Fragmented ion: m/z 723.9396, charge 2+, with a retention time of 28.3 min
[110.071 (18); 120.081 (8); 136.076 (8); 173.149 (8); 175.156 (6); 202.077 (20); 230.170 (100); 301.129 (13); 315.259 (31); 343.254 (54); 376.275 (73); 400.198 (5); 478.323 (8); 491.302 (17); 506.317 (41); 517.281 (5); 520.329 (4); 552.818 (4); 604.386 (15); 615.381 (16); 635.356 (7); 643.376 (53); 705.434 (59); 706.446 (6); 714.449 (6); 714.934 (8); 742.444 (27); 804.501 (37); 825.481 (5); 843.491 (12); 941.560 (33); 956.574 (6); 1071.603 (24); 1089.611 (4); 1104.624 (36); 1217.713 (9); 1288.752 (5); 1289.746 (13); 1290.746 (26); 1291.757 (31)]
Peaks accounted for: 376.275 (y(1) +K(+229.16)), 491.302 (y(2) +D), 604.386 (y(3) +L), 705.434 (y(4) +T), 804.501 (y(5) +V), 941.560 (y(6) +H), 1104.624 (y(7) +Y), 552.818 (y(7)++), 343.254 (b(1) +(+229.16)-I), 506.317 (b(2) +Y), 643.376 (b(3) +H), 742.444 (b(4) +V), 843.491 (b(5) +T), 956.574 (b(6) +L), 1071.603 (b(7) +D), 825.481 (b(5)-H2O), 315.259 (a(1)), 478.323 (a(2)), 615.381 (a(3)), 714.449 (a(4)), 714.934 (precursor-H2O++), 301.129 (internal YH), 400.198 (internal YHV), 110.071 (imm. H), 136.076 (imm. Y), 230.170 (intact tag)
What it could be: {"(+229.16)-IYHVTLDK(+229.16)": 0.99}
Theoretical neutral mass: 1445.8648 Da
Explained intensity: 82%
Cleavages seen: 7 of 7
Order not fixed by the main ion series: none

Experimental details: Sample source (organism): Chryseobacterium sp. P567. Recorded for this sample: strain: WX1; material: cells; time: 24 h; medium: doxycycline degradation medium. For digestion, trypsin was used. Mass spectrometer: Orbitrap Exploris 480. Fragmentation method: HCD.